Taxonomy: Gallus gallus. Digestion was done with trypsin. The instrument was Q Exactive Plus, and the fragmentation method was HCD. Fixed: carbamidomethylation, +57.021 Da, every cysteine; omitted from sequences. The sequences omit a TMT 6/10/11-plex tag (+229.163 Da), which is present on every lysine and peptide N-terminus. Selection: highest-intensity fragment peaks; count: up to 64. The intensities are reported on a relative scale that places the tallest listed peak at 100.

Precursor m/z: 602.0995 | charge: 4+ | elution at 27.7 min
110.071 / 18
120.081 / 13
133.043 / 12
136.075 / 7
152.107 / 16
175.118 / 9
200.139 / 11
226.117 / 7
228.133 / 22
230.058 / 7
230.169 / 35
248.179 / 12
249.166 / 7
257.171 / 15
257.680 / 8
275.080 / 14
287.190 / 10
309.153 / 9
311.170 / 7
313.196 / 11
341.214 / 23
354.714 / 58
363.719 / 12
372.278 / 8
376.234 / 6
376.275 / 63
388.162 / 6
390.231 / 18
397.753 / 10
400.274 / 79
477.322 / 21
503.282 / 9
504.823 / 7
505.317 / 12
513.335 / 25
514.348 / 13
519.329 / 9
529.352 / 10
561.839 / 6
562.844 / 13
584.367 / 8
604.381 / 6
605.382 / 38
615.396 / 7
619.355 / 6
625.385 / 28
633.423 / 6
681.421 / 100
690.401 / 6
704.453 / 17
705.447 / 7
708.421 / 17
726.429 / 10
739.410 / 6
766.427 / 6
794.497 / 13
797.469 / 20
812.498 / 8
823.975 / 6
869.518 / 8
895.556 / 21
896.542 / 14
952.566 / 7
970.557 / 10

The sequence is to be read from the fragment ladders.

The uncharged mass of the precursor at m/z 602.0995 (4+) is 2404.369 Da.

y ions, from the C-terminus, starting at water plus a proton (19.018):
y1 376.275: +357.257 = K(+229.16)
y2 513.335: +137.060 = H
y3 584.367: +71.032 = A
y4 681.421: +97.054 = P
y5 794.497: +113.076 = L/I
y6 895.556: +101.059 = T
The gap from the last y ion to the whole peptide (MH+) is 1509.82, which corresponds to a gap, not read here

b ladder, starting at 1.007 for a proton, read from the N-terminus:
b1 287.190: +286.183 = G with the terminal +229.16
b2 400.274: +113.084 = L/I
b4 625.385: +225.111 = a gap that fits P + Q (order open)
b5 726.429: +101.044 = T
b6 797.469: +71.040 = A
b7 896.542: +99.073 = V

b 896.542 plus y 895.556 differs from the neutral mass plus two protons by 614.29 = a gap, not read here

Result: GL[225.111]TAV[614.29]TLPAHK, incomplete where a mass is shown. Mass does not tell L from I, so L stands for either.

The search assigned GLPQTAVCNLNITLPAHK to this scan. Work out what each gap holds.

Gap 225.111 -> PQ (225.111)
Gap 614.29 -> C[+57.0215]NLNI (614.285)
The whole peptide comes to 2404.367 Da, against 2404.369 measured.

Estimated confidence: 0.99
Assigned peaks: 376.275 -> y(1), 513.335 -> y(2), 257.171 -> y(2)^2, 584.367 -> y(3), 681.421 -> y(4), 341.214 -> y(4)^2, 794.497 -> y(5), 397.753 -> y(5)^2, 895.556 -> y(6), 504.823 -> y(7)^2, 561.839 -> y(8)^2, 287.190 -> b(1), 400.274 -> b(2), 625.385 -> b(4), 726.429 -> b(5), 797.469 -> b(6), 896.542 -> b(7), 708.421 -> b(5)-H2O, 372.278 -> a(2), 200.139 -> internal NL-CO, 226.117 -> internal PQ, 228.133 -> internal NL, 275.080 -> internal CN, 388.162 -> internal CNL, 110.071 -> H immonium, 133.043 -> C(cam) immonium, 230.169 -> whole tag